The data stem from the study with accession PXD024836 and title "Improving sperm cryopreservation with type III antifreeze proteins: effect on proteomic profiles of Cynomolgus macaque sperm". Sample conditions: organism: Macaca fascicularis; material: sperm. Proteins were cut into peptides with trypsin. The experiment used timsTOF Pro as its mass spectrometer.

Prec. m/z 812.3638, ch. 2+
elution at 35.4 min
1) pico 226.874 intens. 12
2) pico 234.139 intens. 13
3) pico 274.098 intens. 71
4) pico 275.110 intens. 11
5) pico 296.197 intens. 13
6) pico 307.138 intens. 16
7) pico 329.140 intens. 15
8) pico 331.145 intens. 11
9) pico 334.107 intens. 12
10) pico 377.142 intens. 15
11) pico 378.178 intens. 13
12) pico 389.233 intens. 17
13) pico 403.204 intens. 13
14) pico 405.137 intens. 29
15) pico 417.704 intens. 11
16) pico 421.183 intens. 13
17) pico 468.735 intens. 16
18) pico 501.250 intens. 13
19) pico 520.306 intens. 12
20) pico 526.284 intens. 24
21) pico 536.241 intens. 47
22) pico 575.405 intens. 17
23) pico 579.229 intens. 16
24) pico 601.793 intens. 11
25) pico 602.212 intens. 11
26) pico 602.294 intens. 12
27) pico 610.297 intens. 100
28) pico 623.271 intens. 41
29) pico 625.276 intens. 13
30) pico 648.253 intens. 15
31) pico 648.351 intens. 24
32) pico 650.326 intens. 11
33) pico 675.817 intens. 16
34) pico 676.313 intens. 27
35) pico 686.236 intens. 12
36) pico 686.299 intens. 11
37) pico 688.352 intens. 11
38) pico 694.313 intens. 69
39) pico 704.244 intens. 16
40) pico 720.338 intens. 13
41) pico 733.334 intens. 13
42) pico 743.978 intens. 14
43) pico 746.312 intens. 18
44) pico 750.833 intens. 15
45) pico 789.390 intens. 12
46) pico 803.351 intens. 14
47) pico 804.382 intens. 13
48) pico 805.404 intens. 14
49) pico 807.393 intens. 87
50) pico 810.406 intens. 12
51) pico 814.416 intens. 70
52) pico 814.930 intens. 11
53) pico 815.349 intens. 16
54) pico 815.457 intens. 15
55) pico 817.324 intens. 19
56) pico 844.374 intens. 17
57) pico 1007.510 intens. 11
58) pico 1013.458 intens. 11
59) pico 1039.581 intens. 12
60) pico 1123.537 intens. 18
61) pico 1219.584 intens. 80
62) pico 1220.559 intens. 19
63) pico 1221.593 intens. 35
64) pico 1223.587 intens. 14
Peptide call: ASDMPDSLLASSAAC(cam)K
Est. probability: 0.99
Modifications: carbamidomethylation on C15 | Monoisotopic mass: 1622.7280 Da | Mass error: -9.2 ppm | Share of listed intensity explained: 54% | Cleavages seen: 11 of 15 | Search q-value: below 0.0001 | Measured neutral mass: 1622.713 Da
Matched peaks: {"307.14": "y2", "378.18": "y3", "536.24": "y5", "623.27": "y6", "694.31": "y7", "807.39": "y8", "1007.51": "y10", "1219.58": "y12", "610.30": "y12²⁺", "675.82": "y13²⁺", "733.33": "y14²⁺", "274.10": "b3", "405.14": "b4", "704.24": "b7", "817.32": "b8", "676.31": "y7-H2O", "789.39": "y8-H2O", "601.79": "y12-NH3²⁺", "686.24": "b7-H2O", "377.14": "a4", "803.35": "precursor-H2O²⁺", "526.28": "int(PDSLL)", "602.29": "y12-NH3²⁺ M+1"}